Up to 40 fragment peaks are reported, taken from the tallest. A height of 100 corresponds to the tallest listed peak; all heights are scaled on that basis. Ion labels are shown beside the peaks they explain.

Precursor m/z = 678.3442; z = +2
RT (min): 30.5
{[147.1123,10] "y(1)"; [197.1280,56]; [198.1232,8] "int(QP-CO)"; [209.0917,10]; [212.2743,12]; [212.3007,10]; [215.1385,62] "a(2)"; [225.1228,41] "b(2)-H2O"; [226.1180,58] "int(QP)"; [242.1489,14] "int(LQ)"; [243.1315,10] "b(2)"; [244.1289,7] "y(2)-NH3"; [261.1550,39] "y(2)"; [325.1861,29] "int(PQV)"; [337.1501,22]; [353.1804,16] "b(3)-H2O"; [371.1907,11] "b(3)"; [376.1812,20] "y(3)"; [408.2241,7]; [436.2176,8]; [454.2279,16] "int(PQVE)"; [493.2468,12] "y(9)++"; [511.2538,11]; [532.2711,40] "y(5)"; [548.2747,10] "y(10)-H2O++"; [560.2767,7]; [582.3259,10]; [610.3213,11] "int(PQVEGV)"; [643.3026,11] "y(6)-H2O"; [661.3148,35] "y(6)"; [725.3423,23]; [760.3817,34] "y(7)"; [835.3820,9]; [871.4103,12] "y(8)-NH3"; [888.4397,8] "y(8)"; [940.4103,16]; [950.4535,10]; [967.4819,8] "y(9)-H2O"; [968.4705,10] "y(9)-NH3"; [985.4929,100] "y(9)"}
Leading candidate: ELQPQVEGVDNK (0.99)
Elemental formula: C57H94N16O22 | Monoisotopic mass: 1354.6729 Da | Mass error: +0.7 ppm | Share of listed intensity explained: 75% | Backbone bonds with an ion: 9 of 11 | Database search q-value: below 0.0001 | Protein's organism: Homo sapiens | Residues the ladder does not order: E1-L2, G8-V9

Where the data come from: The specimen is from Homo sapiens. Experimental condition: strain: A549; material: cells; extract: streptavidin pull-down of biotinylated proteins. Proteins were subjected to digestion with trypsin. Run on Q Exactive HF, fragmented with HCD.